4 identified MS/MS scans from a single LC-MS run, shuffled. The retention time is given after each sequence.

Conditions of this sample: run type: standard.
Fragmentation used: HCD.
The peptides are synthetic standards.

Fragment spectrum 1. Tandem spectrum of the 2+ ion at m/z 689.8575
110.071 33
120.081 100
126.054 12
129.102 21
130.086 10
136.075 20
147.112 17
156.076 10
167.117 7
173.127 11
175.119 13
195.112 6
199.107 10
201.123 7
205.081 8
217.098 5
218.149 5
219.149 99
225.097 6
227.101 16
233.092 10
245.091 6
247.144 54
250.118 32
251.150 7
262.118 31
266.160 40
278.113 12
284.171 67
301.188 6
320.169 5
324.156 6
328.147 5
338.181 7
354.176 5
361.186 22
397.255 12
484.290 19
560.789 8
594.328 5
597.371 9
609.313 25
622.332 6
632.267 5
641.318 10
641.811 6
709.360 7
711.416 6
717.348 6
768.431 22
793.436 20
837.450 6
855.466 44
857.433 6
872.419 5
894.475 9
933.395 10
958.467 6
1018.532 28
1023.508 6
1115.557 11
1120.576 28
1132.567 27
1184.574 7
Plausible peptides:
1. VFNYSGNLSIHK | confident
Fragment assignments:
- y1, 147.112
- y2, 284.171
- y3, 397.255
- y4, 484.290
- y5, 597.371
- y6, 711.416
- y7, 768.431
- y8, 855.466
- y9, 1018.532
- y10, 1132.567
- b2, 247.144
- b3, 361.186
- y1-H2O, 129.102
- y1-NH3, 130.086
- y2-H2O, 266.160
- y8-H2O, 837.450
- y10-NH3, 1115.557
- a2, 219.149
- int LS-CO, 173.127
- int LS, 201.123
- int NY-CO, 250.118
- int IH, 251.150
- int FN, 262.118
- int NY, 278.113
- int SIH-H2O, 320.169
- int SIH, 338.181
- immonium H, 110.071
- immonium F, 120.081
- immonium Y, 136.075
Eluted at 34.1 min

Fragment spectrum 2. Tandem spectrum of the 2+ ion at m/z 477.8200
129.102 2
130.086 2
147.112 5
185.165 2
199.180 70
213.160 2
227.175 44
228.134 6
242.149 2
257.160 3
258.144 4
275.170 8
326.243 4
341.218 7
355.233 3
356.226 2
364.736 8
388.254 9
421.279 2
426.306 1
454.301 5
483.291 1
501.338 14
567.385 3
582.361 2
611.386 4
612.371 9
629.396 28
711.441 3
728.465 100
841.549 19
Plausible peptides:
1. LLVQILQK | confident
Fragment assignments:
- y1, 147.112
- y2, 275.170
- y3, 388.254
- y4, 501.338
- y5, 629.396
- y6, 728.465
- y6(2+), 364.736
- y7, 841.549
- y7(2+), 421.279
- b2, 227.175
- b3, 326.243
- b4, 454.301
- b5, 567.385
- y1-H2O, 129.102
- y1-NH3, 130.086
- y2-H2O, 257.160
- y2-NH3, 258.144
- y5-NH3, 612.371
- y6-NH3, 711.441
- y6-NH3(2+), 356.226
- a2, 199.180
- a4, 426.306
- int LV-CO, 185.165
- int LV, 213.160
- int VQ, 228.134
- int QI, 242.149
- int LVQ, 341.218
- int QIL, 355.233
- int QILQ, 483.291
Eluted at 43.8 min

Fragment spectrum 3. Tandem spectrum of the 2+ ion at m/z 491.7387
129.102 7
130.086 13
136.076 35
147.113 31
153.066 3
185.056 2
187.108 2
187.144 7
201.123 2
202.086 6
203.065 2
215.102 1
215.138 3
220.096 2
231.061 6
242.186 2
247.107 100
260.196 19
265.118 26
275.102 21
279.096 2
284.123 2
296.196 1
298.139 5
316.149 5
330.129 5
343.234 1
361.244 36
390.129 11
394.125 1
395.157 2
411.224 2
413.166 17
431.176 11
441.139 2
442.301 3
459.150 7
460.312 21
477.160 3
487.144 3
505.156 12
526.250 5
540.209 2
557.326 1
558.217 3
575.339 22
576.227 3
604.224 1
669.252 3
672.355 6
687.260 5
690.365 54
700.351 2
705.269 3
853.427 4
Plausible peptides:
1. EYDDVTIK | confident
Fragment assignments:
- y1, 147.113
- y2, 260.196
- y3, 361.244
- y4, 460.312
- y5, 575.339
- y6, 690.365
- y7, 853.427
- y1-H2O, 129.102
- y1-NH3, 130.086
- y2-H2O, 242.186
- y3-H2O, 343.234
- y4-H2O, 442.301
- y5-H2O, 557.326
- y6-H2O, 672.355
- b2-H2O, 275.102
- b3-H2O, 390.129
- b4-H2O, 505.156
- b5-H2O, 604.224
- b6-H2O, 705.269
- a2, 265.118
- int DV-CO, 187.108
- int TI-CO, 187.144
- int VT, 201.123
- int DD-CO, 203.065
- int DV, 215.102
- int TI, 215.138
- int DD, 231.061
- int YD, 279.096
- int DVT-H2O, 298.139
- int DVT, 316.149
- int DDV, 330.129
- int YDD, 394.125
- int DDVT, 431.176
- immonium Y, 136.076
Eluted at 26.8 min

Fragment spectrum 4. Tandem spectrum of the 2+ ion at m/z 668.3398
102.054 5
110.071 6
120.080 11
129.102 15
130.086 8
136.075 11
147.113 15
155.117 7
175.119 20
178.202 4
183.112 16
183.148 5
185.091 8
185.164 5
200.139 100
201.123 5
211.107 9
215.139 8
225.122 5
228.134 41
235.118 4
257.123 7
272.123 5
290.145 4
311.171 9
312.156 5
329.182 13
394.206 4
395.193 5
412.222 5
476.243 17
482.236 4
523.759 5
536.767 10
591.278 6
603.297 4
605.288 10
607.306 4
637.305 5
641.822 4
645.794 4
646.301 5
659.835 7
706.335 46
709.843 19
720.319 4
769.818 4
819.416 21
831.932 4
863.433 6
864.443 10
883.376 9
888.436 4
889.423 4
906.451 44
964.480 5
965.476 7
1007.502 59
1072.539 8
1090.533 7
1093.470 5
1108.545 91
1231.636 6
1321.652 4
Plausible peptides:
1. NLTTSLTESVDR | confident
Fragment assignments:
- y1, 175.119
- y2, 290.145
- y4, 476.243
- y5, 605.288
- y6, 706.335
- y7, 819.416
- y8, 906.451
- y9, 1007.502
- y10, 1108.545
- b2, 228.134
- b3, 329.182
- y8-H2O, 888.436
- y8-NH3, 889.423
- y10-H2O, 1090.533
- b2-NH3, 211.107
- b3-H2O, 311.171
- b3-NH3, 312.156
- b4-H2O, 412.222
- a2, 200.139
- int SL-H2O, 183.112
- int SL, 201.123
- int LT, 215.139
- immonium E, 102.054
Eluted at 36.5 min